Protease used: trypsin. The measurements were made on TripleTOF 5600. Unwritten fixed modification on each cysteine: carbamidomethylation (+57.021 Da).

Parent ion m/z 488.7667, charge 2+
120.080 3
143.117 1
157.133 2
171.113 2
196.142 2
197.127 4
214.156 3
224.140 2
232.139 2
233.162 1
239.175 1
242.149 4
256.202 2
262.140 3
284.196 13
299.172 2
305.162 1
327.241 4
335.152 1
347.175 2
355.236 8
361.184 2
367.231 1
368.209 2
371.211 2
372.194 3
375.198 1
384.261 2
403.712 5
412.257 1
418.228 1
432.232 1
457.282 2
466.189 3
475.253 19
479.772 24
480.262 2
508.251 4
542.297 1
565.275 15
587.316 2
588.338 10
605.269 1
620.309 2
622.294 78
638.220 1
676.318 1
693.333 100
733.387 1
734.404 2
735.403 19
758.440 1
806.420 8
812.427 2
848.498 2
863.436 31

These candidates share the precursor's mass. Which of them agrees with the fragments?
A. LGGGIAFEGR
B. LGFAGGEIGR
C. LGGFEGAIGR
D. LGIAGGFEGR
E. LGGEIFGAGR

Answer: D (LGIAGGFEGR). b and y ions that find a matching peak: 8 for A, 5 for B, 6 for C, 14 for D and 6 for E.

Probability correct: 0.90
Peak identities: y7 (693.333) | y6 (622.294) | y9 (863.436) | y5 (565.275) | b3 (284.196) | y8 (806.420) | b4 (355.236) | y8²⁺ (403.712) | int. GIA (242.149) | a4 (327.241) | y4 (508.251) | immonium F (120.080) | y2 (232.139) | y3 (361.184) | a5 (384.261) | int. GIAG (299.172) | a3 (256.202) | y7²⁺ (347.175) | b2 (171.113) | b5 (412.257) | a2 (143.117) | y6-NH3 (605.269)